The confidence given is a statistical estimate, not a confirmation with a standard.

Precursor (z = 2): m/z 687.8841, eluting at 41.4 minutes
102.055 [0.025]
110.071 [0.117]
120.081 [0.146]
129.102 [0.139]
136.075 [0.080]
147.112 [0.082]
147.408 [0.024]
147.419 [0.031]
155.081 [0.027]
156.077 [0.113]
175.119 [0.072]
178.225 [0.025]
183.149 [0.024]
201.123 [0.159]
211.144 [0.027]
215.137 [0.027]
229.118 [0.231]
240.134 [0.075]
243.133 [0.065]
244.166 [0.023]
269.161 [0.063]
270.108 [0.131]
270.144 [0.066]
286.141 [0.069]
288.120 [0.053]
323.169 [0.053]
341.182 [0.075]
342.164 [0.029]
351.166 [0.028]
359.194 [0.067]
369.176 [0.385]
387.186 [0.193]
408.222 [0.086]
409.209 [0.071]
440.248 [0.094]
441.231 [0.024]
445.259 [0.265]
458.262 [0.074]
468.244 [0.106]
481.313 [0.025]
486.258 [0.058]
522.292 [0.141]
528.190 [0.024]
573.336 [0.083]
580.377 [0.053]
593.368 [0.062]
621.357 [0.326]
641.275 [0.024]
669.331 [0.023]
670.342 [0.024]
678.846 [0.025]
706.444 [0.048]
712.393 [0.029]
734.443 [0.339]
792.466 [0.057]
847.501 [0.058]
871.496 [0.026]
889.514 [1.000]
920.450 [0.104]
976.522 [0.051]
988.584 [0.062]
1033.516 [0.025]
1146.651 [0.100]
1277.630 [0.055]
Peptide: VEGTVPPDVLVIH
Reliability: 0.99
Other contenders: none
Formula: C63H103N15O19 | Theoretical neutral mass: 1373.7555 Da | Precursor mass error: -1.3 ppm | Share of listed intensity explained: 63% | Bond coverage: 9 of 12 | Specificity: one end was not made by the enzyme | Stretches of unproven order: V1-E2, P7-D8, L10-V11
What each peak is:
102.055 [0.025] [imm(E)]
110.071 [0.117] [imm(H)]
120.081 [0.146] [none]
129.102 [0.139] [none]
136.075 [0.080] [none]
147.112 [0.082] [none]
147.408 [0.024] [none]
147.419 [0.031] [none]
155.081 [0.027] [none]
156.077 [0.113] [y1]
175.119 [0.072] [none]
178.225 [0.025] [none]
183.149 [0.024] [none]
201.123 [0.159] [a2]
211.144 [0.027] [none]
215.137 [0.027] [none]
229.118 [0.231] [b2]
240.134 [0.075] [none]
243.133 [0.065] [none]
244.166 [0.023] [none]
269.161 [0.063] [y2]
270.108 [0.131] [internal-EGT-18]
270.144 [0.066] [none]
286.141 [0.069] [b3]
288.120 [0.053] [internal-EGT]
323.169 [0.053] [none]
341.182 [0.075] [none]
342.164 [0.029] [none]
351.166 [0.028] [none]
359.194 [0.067] [a4]
369.176 [0.385] [b4-18]
387.186 [0.193] [b4]
408.222 [0.086] [none]
409.209 [0.071] [internal-VPPD]
440.248 [0.094] [none]
441.231 [0.024] [none]
445.259 [0.265] [y8^2]
458.262 [0.074] [a5]
468.244 [0.106] [b5-18]
481.313 [0.025] [y4]
486.258 [0.058] [b5]
522.292 [0.141] [internal-PPDVL]
528.190 [0.024] [none]
573.336 [0.083] [none]
580.377 [0.053] [y5]
593.368 [0.062] [none]
621.357 [0.326] [internal-PPDVLV]
641.275 [0.024] [none]
669.331 [0.023] [none]
670.342 [0.024] [none]
678.846 [0.025] [none]
706.444 [0.048] [none]
712.393 [0.029] [none]
734.443 [0.339] [none]
792.466 [0.057] [y7]
847.501 [0.058] [none]
871.496 [0.026] [y8-18]
889.514 [1.000] [y8]
920.450 [0.104] [none]
976.522 [0.051] [none]
988.584 [0.062] [y9]
1033.516 [0.025] [none]
1146.651 [0.100] [y11]
1277.630 [0.055] [none]

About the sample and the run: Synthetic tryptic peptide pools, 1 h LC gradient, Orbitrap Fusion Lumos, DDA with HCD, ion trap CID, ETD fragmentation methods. Recorded for this sample: run type: standard; material: synthetic tryptic peptide pool. Fragmentation | HCD. These are synthetic peptides, not a digest.